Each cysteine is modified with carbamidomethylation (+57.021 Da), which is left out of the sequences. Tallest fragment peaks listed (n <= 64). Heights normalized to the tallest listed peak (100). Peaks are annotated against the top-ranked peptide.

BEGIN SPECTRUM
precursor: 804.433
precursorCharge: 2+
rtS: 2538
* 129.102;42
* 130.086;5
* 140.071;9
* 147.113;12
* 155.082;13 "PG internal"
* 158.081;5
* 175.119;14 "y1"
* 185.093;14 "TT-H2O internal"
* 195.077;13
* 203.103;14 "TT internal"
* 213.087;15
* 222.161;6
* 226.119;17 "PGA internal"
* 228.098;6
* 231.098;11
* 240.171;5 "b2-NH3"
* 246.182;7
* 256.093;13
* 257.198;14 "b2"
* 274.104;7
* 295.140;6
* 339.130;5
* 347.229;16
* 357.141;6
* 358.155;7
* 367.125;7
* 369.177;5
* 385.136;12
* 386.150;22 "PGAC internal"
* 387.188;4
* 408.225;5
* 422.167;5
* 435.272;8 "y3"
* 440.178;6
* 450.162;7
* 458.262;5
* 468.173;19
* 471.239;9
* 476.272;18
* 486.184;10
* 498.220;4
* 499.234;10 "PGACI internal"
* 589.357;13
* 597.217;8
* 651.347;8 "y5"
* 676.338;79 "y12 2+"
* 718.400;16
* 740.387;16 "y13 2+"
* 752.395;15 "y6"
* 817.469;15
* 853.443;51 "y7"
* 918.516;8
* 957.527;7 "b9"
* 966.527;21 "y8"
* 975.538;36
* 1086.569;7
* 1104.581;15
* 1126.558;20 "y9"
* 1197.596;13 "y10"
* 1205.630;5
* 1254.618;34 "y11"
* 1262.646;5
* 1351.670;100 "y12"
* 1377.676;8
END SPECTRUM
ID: KKPGACITTSELFR [99%]
Mods: only the fixed ones | Calculated monoisotopic mass: 1606.8501 Da | Explained intensity: 53% | From protein: P2X purinoceptor 7 (P2RX7, Q99572) | Protein's organism: Homo sapiens | Residues whose order the peaks leave open: S10-E11, L12-F13

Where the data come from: The sample material stems from Homo sapiens. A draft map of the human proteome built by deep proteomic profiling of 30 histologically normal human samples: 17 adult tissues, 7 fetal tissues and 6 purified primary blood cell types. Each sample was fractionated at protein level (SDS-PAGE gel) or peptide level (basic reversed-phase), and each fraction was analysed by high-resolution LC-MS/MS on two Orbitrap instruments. The digest was prepared with trypsin. Fragmentation used: HCD.